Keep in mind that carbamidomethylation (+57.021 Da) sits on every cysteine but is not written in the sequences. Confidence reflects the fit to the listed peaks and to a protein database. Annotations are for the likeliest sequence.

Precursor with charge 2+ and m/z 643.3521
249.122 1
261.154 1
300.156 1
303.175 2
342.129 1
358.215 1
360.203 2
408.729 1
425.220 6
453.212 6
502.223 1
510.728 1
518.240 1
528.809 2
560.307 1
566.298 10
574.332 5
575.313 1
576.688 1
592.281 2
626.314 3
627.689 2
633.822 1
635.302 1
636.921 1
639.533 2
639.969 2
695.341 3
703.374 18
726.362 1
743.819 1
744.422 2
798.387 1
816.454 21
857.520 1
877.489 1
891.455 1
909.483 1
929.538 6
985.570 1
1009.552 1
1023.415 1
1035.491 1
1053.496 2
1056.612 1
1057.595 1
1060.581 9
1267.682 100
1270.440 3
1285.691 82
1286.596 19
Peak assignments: y2 +QR (303.175); y3 +G (360.203); y4 +K(hib) (574.332); y5 +E (703.374); y6 +L (816.454); y6++ (408.729); y7 +I (929.538); y8 +M (1060.581); b4-NH3 (453.212); b5-NH3 (566.298); b6-NH3 (695.341); b7-NH3 (909.483); precursor (1285.691); internal-MIL (358.215)
Rank 1: QPMILEK(hib)GQR
Match probability: 90%
Formula: C55H96N16O17S | Monoisotopic mass: 1284.6860 Da | Error: +2.8 ppm | Organism: Mus musculus | Order taken from the database: Q1-P2, Q9-R10

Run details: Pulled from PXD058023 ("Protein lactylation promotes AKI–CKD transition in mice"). This sample is of Mus musculus origin. Experimental condition: material: kidney. Proteins were cut into peptides with trypsin. The spectra were recorded on timsTOF Pro. Where isotope peaks gave a fragment's charge, it was converted to its singly charged m/z.